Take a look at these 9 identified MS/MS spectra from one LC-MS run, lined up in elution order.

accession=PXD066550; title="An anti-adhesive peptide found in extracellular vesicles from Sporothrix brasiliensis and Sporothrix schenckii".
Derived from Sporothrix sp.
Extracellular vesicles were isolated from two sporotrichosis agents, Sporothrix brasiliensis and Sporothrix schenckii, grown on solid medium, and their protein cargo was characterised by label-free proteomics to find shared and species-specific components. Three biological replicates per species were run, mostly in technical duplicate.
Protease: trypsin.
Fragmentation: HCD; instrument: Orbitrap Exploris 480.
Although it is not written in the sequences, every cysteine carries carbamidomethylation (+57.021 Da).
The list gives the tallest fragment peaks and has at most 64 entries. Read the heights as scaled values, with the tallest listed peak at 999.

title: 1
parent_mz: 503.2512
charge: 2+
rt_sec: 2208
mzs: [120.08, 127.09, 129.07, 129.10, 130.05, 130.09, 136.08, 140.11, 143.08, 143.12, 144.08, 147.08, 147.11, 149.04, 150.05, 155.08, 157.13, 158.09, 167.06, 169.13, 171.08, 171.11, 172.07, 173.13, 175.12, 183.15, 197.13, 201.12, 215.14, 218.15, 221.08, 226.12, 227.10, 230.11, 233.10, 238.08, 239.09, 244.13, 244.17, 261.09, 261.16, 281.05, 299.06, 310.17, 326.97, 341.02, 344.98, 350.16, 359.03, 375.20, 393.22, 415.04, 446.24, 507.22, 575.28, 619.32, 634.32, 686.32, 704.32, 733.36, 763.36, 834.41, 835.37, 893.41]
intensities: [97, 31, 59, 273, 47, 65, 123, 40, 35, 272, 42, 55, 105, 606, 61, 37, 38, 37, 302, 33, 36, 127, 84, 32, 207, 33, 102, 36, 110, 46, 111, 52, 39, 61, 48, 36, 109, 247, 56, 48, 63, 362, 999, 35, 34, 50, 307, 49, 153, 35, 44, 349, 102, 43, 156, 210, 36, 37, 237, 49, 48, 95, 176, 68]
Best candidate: EIEMDAVAK - good
Modifications: none
Backbone bonds with an ion: 4 of 8
Residues the ladder does not order: E1-I2, M4-V7
Matched peaks:
129.10 y1-H2O
130.09 y1-NH3
147.11 y1
201.12 y2-NH3
215.14 a2
218.15 y2
634.32 y6
763.36 y7

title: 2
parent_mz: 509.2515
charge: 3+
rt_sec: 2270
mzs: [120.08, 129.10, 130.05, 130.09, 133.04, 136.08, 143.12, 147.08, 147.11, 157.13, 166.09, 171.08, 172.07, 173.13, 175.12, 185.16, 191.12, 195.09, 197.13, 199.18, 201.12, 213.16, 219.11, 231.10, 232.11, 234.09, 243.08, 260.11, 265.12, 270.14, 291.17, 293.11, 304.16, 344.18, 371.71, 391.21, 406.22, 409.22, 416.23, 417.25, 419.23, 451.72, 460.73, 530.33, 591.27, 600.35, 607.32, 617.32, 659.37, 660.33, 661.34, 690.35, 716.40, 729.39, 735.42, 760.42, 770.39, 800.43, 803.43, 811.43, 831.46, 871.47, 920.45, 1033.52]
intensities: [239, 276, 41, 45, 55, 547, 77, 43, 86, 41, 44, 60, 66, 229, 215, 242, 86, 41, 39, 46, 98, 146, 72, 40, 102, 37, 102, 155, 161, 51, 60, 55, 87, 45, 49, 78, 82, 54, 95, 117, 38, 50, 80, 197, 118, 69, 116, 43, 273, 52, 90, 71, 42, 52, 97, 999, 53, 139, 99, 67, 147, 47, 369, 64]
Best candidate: YESLSDPSKLDSGK - good
Modifications: none
Backbone bonds with an ion: 5 of 13
Residues the ladder does not order: Y1-E2, S3-L4, S5-D6, P7-D11, S12-G13
Matched peaks:
129.10 y1-H2O
130.09 y1-NH3
136.08 Imm-Y
147.11 y1
265.12 a2
291.17 y3
293.11 b2
416.23 y8^2
617.32 y12^2
716.40 y7-H2O
831.46 y8
1033.52 y10

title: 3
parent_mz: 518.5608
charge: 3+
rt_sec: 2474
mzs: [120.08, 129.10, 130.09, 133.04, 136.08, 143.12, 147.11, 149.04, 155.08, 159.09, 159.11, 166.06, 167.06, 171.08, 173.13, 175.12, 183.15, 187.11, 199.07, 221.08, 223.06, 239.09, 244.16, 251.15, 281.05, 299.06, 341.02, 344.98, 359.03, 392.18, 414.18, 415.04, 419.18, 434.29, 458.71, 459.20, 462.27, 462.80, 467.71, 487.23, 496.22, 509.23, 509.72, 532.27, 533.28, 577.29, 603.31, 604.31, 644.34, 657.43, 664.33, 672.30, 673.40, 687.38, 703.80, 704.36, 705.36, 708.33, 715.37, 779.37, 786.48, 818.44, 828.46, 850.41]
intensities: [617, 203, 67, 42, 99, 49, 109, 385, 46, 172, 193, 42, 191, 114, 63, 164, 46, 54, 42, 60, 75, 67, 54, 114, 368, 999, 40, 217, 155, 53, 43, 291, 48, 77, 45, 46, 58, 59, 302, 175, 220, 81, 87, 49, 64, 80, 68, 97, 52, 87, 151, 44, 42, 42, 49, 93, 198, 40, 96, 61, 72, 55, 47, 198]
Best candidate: FGCCHLATGDM(+15.99)LR - good
Modifications: oxidation on M11
Backbone bonds with an ion: 4 of 12
Residues the ladder does not order: G2-L6, T8-L12
Matched peaks:
120.08 Imm-F
133.04 Imm-C(cam)
175.12 y1
644.34 y6-CH4SO
703.80 y12^2
708.33 y6
715.37 y7-CH4SO
779.37 y7
828.46 y8-CH4SO

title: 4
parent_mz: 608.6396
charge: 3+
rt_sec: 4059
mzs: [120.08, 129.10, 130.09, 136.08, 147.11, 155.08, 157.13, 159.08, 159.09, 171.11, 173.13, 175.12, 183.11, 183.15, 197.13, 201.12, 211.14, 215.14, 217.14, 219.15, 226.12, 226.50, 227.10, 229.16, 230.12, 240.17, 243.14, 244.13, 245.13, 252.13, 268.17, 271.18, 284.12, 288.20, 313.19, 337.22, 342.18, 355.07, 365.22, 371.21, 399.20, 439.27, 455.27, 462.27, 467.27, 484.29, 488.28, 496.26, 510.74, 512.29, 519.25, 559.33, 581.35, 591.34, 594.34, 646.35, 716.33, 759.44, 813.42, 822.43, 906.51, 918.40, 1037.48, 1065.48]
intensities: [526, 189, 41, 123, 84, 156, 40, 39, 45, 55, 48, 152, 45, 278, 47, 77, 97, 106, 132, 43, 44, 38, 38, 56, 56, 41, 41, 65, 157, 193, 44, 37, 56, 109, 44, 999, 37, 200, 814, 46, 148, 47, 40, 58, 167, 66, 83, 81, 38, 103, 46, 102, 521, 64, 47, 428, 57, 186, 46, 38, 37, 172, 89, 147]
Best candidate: VFDRDNNGFISAAELR - good
Modifications: none
Backbone bonds with an ion: 7 of 15
Residues the ladder does not order: V1-G8, A13-E14
Matched peaks:
120.08 Imm-F
175.12 y1
219.15 a2
230.12 int SAA
271.18 y2-NH3
288.20 y2
488.28 y4
559.33 y5
646.35 y6
759.44 y7
906.51 y8
918.40 b8
1037.48 a9
1065.48 b9

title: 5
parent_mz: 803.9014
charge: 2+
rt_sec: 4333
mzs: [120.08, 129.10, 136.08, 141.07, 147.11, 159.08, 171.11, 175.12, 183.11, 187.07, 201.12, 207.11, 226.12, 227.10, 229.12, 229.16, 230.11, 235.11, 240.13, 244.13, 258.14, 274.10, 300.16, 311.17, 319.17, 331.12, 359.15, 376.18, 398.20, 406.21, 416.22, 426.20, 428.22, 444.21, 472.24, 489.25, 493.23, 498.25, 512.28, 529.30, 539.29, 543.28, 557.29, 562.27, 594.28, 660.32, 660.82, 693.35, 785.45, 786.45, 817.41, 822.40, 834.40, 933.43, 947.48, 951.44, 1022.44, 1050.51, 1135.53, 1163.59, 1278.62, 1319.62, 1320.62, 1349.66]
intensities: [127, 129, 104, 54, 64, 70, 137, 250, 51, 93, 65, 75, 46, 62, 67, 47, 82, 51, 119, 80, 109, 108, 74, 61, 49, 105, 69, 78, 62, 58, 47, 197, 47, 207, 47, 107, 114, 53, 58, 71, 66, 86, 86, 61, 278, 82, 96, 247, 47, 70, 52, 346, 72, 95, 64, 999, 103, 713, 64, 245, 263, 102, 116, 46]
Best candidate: LGSADLVEEVTSSGSR - firm
Modifications: none
Backbone bonds with an ion: 13 of 15
Residues the ladder does not order: L1-G2, G14-S15
Matched peaks:
141.07 int SA-H2O
159.08 int SA
171.11 b2
175.12 y1
183.11 int VT-H2O
187.07 int AD
201.12 int VT
229.12 int DL
240.13 b3-H2O
258.14 b3
274.10 int SAD
300.16 int ADL
311.17 b4-H2O
319.17 y3
331.12 int GSAD
406.21 y4
416.22 a5
426.20 b5-H2O
444.21 b5
493.23 y5
529.30 a6
539.29 b6-H2O
557.29 b6
594.28 y6
693.35 y7
822.40 y8
933.43 y9-H2O
951.44 y9
1050.51 y10
1163.59 y11
1278.62 y12
1349.66 y13

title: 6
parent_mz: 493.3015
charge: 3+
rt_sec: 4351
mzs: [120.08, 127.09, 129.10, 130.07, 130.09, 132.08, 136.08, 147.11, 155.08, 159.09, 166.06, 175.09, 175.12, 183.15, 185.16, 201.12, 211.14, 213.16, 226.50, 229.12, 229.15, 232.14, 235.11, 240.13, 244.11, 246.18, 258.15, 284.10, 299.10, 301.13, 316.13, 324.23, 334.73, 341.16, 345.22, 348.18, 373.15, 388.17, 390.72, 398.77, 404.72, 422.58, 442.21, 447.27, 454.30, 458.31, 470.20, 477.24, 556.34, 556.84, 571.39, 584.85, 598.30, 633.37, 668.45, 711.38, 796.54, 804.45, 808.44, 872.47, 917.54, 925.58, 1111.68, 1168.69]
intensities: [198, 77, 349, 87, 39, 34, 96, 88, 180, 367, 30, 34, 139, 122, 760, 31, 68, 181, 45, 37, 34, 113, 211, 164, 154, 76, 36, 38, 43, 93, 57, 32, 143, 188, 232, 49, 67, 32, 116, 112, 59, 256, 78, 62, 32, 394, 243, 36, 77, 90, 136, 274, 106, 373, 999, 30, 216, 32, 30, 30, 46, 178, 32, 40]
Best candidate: LVPGWEKPIIIGR - firm
Modifications: none
Backbone bonds with an ion: 11 of 12
Residues the ladder does not order: L1-V2
Matched peaks:
127.09 int PG-CO
155.08 int PG
159.09 Imm-W
175.12 y1
183.15 int PI-CO
185.16 a2
211.14 int PI
213.16 b2
232.14 y2
240.13 int EK-H2O
244.11 int GW
258.15 int EK
316.13 int WE
324.23 int PII
334.73 y6^2
341.16 int PGW
345.22 y3
373.15 int GWE
398.77 y7^2
422.58 y11^3
454.30 y8-H2O^2
458.31 y4
470.20 int PGWE
556.34 y9^2
556.84 y9^2 13C
571.39 y5
584.85 y10^2
598.30 int PGWEK
633.37 y11^2
668.45 y6
796.54 y7
925.58 y8
1168.69 y10

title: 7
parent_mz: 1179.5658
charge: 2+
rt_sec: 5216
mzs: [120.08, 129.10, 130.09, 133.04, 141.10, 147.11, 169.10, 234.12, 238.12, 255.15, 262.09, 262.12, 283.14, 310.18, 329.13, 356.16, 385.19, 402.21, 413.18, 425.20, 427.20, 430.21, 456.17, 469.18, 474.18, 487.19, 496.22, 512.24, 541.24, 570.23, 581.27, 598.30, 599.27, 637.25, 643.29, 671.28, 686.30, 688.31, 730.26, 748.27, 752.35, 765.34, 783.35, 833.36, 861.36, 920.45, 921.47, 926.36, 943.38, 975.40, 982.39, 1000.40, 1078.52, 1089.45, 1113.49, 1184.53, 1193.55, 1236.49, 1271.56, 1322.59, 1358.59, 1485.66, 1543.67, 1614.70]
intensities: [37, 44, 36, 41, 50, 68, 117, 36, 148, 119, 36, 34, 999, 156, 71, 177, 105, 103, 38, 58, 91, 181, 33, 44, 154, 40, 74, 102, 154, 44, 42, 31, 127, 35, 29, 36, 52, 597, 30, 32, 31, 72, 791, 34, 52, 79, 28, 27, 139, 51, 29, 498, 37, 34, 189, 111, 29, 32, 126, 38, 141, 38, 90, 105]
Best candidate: VLFDGLVEYEDGTPASTSQMAK - good
Modifications: none
Backbone bonds with an ion: 8 of 21
Residues the ladder does not order: V1-V7, G12-T13, P14-A15, S16-A21
Matched peaks:
120.08 Imm-F
129.10 y1-H2O
130.09 y1-NH3
147.11 y1
752.35 y7
920.45 y9
1078.52 y11
1193.55 y12
1322.59 y13
1485.66 y14
1614.70 y15

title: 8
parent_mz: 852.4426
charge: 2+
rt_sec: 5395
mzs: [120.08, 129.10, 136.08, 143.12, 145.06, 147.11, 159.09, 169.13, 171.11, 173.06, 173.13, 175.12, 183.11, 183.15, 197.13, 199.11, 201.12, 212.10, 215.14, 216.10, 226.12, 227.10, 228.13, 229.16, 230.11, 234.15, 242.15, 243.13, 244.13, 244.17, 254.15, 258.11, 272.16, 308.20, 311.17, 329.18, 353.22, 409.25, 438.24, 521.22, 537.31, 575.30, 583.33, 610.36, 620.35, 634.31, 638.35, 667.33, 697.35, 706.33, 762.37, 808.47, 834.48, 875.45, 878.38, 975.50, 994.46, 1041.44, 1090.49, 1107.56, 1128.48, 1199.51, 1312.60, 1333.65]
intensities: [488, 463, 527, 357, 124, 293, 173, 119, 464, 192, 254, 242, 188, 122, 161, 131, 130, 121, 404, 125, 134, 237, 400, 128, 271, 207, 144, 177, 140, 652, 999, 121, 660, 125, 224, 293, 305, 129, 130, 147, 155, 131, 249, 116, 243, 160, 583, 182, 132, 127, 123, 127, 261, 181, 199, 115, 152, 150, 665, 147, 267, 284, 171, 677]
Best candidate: AVTVPELTQQMFDPK - firm
Modifications: none
Backbone bonds with an ion: 7 of 14
Residues the ladder does not order: A1-V2, P5-E6, T8-D13
Matched peaks:
120.08 Imm-F
129.10 y1-H2O
143.12 a2
147.11 y1
171.11 b2
244.17 y2
254.15 b3-H2O
272.16 b3
353.22 b4-H2O
667.33 y11^2
697.35 int PELTQQ
994.46 y8
1107.56 y9
1333.65 y11
Likely co-fragmented peptide: LNTLMGQTQQELASYGDMHFSGK, charge 3, m/z 852.74; its peaks: b2 228.13, b3 329.18, y4 438.24, y6 706.33, y8 878.38, y10 1128.48, y11 1199.51, y12 1312.60

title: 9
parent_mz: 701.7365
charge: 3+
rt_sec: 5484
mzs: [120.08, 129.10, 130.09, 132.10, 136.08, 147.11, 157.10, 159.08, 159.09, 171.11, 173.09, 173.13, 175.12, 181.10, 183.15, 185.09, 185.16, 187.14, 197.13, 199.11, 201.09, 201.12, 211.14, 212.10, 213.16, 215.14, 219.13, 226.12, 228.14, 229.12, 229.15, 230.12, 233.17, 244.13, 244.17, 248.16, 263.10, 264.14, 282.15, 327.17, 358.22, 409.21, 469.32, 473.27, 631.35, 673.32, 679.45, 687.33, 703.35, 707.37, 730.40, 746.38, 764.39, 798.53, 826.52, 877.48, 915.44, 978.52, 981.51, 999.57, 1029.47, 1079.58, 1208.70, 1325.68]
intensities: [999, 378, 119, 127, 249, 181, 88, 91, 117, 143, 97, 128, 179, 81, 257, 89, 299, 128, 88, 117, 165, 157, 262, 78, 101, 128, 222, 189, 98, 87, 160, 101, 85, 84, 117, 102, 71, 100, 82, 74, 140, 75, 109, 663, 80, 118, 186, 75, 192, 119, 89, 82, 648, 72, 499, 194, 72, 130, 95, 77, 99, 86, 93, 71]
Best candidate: KLNLPLFPTTTIGSFPQTK - firm
Modifications: none
Backbone bonds with an ion: 11 of 18
Residues the ladder does not order: K1-L4, P5-L6, P8-T9, S14-F15, P16-Q17
Matched peaks:
120.08 Imm-F
129.10 y1-H2O
130.09 y1-NH3
147.11 y1
171.11 int IG
181.10 int PT-H2O
183.15 int LP-CO
187.14 int TI-CO
197.13 int TI-H2O
199.11 int PT
211.14 int LP
212.10 int QT-H2O
215.14 int TI
226.12 int PQ
228.14 y4-H2O^2
230.12 int QT
248.16 y2
327.17 int PQT
358.22 y3-H2O
469.32 b4
473.27 y4
679.45 b6
707.37 y6
746.38 y7-H2O
764.39 y7
826.52 b7
877.48 y8
978.52 y9
1079.58 y10
1208.70 b11-H2O